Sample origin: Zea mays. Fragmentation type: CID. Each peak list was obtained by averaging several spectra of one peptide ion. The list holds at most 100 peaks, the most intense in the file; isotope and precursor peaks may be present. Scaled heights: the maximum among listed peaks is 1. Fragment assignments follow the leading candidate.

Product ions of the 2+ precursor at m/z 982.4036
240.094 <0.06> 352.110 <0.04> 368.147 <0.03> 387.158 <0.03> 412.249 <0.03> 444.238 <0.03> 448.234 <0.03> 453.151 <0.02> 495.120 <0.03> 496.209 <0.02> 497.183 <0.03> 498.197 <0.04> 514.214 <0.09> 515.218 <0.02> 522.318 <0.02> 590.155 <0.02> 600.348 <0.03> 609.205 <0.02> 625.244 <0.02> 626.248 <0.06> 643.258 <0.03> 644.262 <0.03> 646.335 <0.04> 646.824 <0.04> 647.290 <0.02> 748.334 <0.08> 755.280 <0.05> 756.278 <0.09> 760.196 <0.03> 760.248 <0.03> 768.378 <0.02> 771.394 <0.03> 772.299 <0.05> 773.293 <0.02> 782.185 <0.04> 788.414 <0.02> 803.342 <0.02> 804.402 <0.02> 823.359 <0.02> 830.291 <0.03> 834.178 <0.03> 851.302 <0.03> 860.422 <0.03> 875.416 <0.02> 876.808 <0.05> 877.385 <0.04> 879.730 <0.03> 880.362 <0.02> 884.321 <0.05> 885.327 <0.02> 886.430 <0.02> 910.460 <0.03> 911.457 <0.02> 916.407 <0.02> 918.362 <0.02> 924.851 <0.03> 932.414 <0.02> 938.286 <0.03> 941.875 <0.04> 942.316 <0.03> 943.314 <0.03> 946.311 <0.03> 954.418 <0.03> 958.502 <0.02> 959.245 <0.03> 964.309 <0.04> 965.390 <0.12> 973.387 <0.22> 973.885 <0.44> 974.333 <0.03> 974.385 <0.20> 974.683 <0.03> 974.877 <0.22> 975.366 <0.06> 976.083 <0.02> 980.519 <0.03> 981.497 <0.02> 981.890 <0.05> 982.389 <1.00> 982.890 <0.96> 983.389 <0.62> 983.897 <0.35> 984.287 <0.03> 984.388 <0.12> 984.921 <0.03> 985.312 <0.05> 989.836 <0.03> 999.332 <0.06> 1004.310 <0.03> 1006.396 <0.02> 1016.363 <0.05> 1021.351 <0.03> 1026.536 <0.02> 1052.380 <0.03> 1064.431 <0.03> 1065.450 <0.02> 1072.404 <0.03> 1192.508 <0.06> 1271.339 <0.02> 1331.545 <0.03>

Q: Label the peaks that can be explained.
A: 982.389 p²⁺, 982.890 p²⁺ iso1, 983.389 p²⁺ iso2, 973.885 p-NH3²⁺, 983.897 p²⁺ iso3, 974.877 p-NH3²⁺ iso2, 973.387 p-H2O²⁺, 974.385 p-NH3²⁺ iso1, 514.214 b(4), 748.334 y(7), 999.332 b(8)-NH3, 975.366 p-NH3²⁺ iso3, 240.094 b(2)-NH3, 772.299 b(6), 884.321 b(7)-NH3, 1016.363 b(8), 755.280 b(6)-NH3, 877.385 y(8), 497.183 b(4)-NH3, 368.147 b(3)-NH3, 643.258 b(5), 448.234 y(4), 885.327 b(7)-NH3 iso1, 918.362 y(16)²⁺, 773.293 b(6) iso1, 625.244 b(5)-H2O, 515.218 b(4) iso1, 496.209 b(4)-H2O

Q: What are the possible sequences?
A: {"QQQEEEEDAENDASDKV": "near certain"}